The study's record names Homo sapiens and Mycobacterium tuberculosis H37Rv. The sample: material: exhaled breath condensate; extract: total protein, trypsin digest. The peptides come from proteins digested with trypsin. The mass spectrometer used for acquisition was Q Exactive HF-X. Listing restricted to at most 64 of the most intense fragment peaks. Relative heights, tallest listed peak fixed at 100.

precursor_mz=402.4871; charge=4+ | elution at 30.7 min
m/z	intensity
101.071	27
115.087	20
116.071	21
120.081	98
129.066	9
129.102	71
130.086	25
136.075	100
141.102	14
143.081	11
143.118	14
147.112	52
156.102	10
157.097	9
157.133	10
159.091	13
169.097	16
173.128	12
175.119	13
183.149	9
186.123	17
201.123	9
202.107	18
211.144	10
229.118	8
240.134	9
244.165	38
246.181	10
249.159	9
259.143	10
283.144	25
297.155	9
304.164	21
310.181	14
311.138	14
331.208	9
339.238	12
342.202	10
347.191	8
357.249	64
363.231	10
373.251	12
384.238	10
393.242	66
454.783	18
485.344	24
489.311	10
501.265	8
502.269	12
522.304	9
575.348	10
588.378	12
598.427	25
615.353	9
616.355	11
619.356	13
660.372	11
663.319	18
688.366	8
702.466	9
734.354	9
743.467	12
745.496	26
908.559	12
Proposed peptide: GAK[Carbamidomethyl]QSGLYFIKPLK
P(correct): 0.65
Other possibilities: -
Identified fragments: a2 101.071, immonium F 120.081, b2 129.066, y1-H2O 129.102, y1-NH3 130.086, immonium Y 136.075, y1 147.112, int(PL-CO) 183.149, int(PL) 211.144, int(YF-CO) 283.144, b3-NH3 297.155, int(YF) 311.138, y3-H2O 339.238, y3 357.249, y6 2+ 373.251, y7 2+ 454.783, y4 485.344, y5 598.427, y6 745.496, y7 908.559